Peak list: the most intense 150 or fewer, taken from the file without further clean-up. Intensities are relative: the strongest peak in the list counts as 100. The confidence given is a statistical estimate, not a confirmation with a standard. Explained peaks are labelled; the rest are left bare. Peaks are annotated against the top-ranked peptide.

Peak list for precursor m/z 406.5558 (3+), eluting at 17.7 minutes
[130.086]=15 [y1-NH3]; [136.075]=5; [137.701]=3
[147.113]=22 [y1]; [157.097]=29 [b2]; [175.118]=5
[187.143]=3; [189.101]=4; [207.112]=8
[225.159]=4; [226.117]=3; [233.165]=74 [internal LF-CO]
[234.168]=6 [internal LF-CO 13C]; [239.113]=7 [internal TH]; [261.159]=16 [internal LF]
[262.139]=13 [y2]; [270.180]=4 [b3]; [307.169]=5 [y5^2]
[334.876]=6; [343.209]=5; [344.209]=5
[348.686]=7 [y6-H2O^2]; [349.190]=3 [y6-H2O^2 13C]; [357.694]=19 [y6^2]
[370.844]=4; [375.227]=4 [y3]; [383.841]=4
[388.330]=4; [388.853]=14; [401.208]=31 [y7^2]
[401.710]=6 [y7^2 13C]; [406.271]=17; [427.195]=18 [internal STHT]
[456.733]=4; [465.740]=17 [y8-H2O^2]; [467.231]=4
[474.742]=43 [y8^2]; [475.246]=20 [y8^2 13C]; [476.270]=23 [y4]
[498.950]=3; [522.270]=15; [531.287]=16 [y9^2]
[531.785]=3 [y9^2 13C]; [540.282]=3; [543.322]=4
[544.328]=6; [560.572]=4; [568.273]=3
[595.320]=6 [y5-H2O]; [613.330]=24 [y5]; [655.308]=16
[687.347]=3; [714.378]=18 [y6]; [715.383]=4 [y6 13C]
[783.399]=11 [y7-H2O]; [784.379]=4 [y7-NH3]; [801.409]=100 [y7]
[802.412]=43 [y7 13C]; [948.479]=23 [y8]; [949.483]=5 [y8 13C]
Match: GVLFSTHTLDK, confident
Modified residues: none
Formula: C55H88N14O17
Calculated monoisotopic mass: 1216.6452 Da
Neutral mass: 1216.646 Da
Termini: one end was not made by the enzyme
Stretches of unproven order: G1-V2

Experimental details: The sample analysed here came from Mus musculus. The sample: strain: HEK293T (expression host); material: purified recombinant ADAMTSL2-Myc-6xHis protein. Cleaved with trypsin. Acquisition details: instrument Q Exactive, fragmentation HCD.